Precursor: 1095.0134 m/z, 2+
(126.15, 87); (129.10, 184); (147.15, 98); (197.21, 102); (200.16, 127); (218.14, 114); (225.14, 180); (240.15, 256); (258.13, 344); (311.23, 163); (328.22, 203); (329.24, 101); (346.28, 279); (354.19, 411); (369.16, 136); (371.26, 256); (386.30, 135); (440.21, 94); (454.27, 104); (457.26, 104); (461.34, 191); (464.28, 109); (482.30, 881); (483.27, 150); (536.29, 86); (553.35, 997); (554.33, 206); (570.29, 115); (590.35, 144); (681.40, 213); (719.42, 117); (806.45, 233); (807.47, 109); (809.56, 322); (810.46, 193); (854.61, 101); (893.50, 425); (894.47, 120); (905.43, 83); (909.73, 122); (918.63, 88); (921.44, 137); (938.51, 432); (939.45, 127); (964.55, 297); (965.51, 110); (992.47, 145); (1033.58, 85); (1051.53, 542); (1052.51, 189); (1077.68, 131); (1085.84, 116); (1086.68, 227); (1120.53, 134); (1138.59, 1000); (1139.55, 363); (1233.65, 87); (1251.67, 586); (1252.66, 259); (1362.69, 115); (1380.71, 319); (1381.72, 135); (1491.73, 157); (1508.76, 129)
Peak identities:
ion	m/z
y1-H2O	129.10
y1	147.15
a2	197.21
y2-H2O	200.16
y2	218.14
b2	225.14
y3-H2O	328.22
y3	346.28
b3	354.19
a4	454.27
y4	461.34
b4-H2O	464.28
b4	482.30
b4+i	483.27
b5-NH3	536.29
b5	553.35
b5+i	554.33
y5	590.35
b6	681.40
y6	719.42
y7	806.45
y7+i	807.47
b7	809.56
b7+i	810.46
y16^2	854.61
y8	893.50
y8+i	894.47
y17^2	918.63
b8-NH3	921.44
b8	938.51
b8+i	939.45
y9	964.55
y9+i	965.51
b9-H2O or y10-H2O	1033.58
y10 or b9	1051.53
y11-H2O or b10-H2O	1120.53
y11	1138.59
y11+i	1139.55
y12-H2O	1233.65
y12	1251.67
y12+i	1252.66
y13-H2O	1362.69
y13	1380.71
y13+i	1381.72
y14-NH3	1491.73
y14	1508.76
Candidate sequences:
1. [-17.0265]-QLEQAQQELSSASSEEDKAK (prob. 0.99)
Modified residues: cyclisation to pyroglutamate on the N-terminus; Elemental formula: C89H145N25O39; Calculated mass: 2188.0132 Da; Mass error: -0.4 ppm; Explained intensity: 80%; Backbone bonds with an ion: 17 of 19; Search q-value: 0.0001; Source protein: ATP synthase F(1) complex subunit delta, mitochondrial (A0A913WY29); Position in protein: 129-148; Taxon: Exaiptasia diaphana; Precursor neutral mass: 2188.012 Da

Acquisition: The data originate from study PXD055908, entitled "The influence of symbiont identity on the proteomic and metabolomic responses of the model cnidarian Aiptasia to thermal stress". This one is from Exaiptasia diaphana. Sample conditions: material: host tissue fraction (symbionts removed). Digested with trypsin. Spectra from Orbitrap Fusion Lumos, fragmentation method HCD. Low-resolution MS/MS; allow 0.5 m/z on fragment masses.